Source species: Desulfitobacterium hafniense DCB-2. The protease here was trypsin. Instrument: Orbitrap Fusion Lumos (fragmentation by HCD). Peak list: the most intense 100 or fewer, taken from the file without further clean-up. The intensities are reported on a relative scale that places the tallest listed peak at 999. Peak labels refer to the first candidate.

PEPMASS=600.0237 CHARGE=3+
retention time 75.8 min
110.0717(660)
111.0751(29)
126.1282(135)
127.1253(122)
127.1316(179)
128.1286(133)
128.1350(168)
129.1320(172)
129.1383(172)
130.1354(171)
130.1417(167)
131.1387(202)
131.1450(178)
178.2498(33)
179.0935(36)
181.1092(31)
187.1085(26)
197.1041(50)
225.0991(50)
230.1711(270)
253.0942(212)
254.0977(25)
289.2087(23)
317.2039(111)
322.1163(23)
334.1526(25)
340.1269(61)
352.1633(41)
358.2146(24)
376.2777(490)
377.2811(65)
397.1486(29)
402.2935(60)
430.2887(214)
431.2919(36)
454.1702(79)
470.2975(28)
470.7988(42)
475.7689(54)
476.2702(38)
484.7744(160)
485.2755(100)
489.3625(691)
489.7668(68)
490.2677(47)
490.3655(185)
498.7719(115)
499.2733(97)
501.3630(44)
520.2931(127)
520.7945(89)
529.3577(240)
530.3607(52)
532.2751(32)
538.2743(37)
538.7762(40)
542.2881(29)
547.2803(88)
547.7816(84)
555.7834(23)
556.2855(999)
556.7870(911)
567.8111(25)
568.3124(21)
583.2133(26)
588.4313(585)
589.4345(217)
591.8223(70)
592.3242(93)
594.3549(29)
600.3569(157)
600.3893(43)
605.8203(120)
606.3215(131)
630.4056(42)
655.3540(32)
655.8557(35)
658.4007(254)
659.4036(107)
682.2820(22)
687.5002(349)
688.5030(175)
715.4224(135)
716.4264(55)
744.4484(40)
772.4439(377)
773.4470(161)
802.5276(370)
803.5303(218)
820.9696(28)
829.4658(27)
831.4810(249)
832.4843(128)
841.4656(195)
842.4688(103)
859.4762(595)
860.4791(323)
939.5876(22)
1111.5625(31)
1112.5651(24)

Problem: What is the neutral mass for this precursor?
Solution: 1797.049 Da, the result of (m/z minus 1.00728) times 3.

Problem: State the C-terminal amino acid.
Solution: Lysine, symbol K.

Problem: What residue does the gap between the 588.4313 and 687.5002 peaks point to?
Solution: The step is 99.0689; valine (V) has residue mass 99.0684 and matches it.

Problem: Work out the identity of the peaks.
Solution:
y1 376.2777
y2 489.3625
y3 588.4313
y4 687.5002
y5 802.5276
y6 939.5876
y6 2+ 470.2975
b1 317.2039
b2 430.2887
b3 529.3577
b4 658.4007
b5 715.4224
b6 772.4439
b7 859.4762
b8 2+ 498.7719
b9 1111.5625
b9 2+ 556.2855
b10 2+ 605.8203
b11 2+ 655.3540
b7-H2O 841.4656
b8-H2O 2+ 489.7668
b9-H2O 2+ 547.2803
a1 289.2087
a2 402.2935
a3 501.3630
a4 630.4056
a6 744.4484
a7 831.4810
SH-CO internal 197.1041
SH internal 225.0991
HD internal 253.0942
SHD-H2O internal 322.1163
SHD internal 340.1269
HDV internal 352.1633
GSHD internal 397.1486
Imm-H 110.0717
tag ion 230.1711
reporter ion 126.1282
reporter ion 127.1253
reporter ion 127.1316
reporter ion 128.1286
reporter ion 128.1350
reporter ion 129.1320
reporter ion 129.1383
reporter ion 130.1354
reporter ion 130.1417
reporter ion 131.1387
reporter ion 131.1450
Imm-H isotope 111.0751
HD internal isotope 254.0977
y1 isotope 377.2811
b2 isotope 431.2919
b8-H2O 2+ isotope 490.2677
y2 isotope 490.3655
b8 2+ isotope 499.2733
b3 isotope 530.3607
b9-H2O 2+ isotope 547.7816
b9 2+ isotope 556.7870
y3 isotope 589.4345
b10 2+ isotope 606.3215
b11 2+ isotope 655.8557
b4 isotope 659.4036
y4 isotope 688.5030
b5 isotope 716.4264
b6 isotope 773.4470
y5 isotope 803.5303
a7 isotope 832.4843
b7-H2O isotope 842.4688
b7 isotope 860.4791
b9 isotope 1112.5651

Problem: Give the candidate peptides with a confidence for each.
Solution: [TMT6plex]-SIVEGGSHDVVLK[TMT6plex]
Match probability: 0.99